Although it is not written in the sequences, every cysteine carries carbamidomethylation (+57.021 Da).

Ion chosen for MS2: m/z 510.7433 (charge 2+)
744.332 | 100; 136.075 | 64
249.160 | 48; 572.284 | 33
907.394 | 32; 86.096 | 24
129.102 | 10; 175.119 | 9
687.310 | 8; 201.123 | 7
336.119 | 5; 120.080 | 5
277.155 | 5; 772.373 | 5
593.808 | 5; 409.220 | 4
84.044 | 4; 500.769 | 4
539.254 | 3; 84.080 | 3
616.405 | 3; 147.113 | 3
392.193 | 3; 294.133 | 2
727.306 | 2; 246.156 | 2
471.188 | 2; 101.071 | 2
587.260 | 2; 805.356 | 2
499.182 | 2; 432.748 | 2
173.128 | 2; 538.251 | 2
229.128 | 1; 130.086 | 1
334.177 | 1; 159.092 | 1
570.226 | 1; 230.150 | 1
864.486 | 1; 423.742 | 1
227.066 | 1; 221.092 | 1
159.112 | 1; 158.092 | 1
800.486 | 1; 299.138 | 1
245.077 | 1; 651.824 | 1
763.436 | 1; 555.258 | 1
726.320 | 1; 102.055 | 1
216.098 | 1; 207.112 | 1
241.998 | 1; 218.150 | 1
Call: LYGDYYAR
Posterior probability: 0.99
Runners-up: none
Modified residues: none | Elemental formula: C48H65N11O14 | Monoisotopic mass: 1019.4712 Da | Explained intensity: 80% | Bond coverage: 7 of 7 | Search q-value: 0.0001 | Protein match: Protein-S-isoprenylcysteine O-methyltransferase (KIW84_044580, A0A9D4XKX7) | Measured neutral mass: 1019.472 Da | Stretches of unproven order: none
Assigned peaks:
y6+	744.332
Y immonium	136.075
a2+	249.160
y4+	572.284
y7+	907.394
L/I immonium	86.096
y1+	175.119
y5+	687.310
internal YGD	336.119
b2+	277.155
y3+	409.220
y3-NH3+	392.193
y6-NH3+	727.306
y2+	246.156
internal YGDY	499.182
y2-NH3+	229.128
b3+	334.177
internal YG	221.092
y1-NH3+	158.092
y4-NH3+	555.258
y6-H2O+	726.320

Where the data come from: The sample was sourced from Lathyrus oleraceus. The sample: material: chloroplast membrane fraction; extract: sucrose gradient membrane fraction, in-gel tryptic digest. The digest was prepared with trypsin. Data were collected on Orbitrap Eclipse.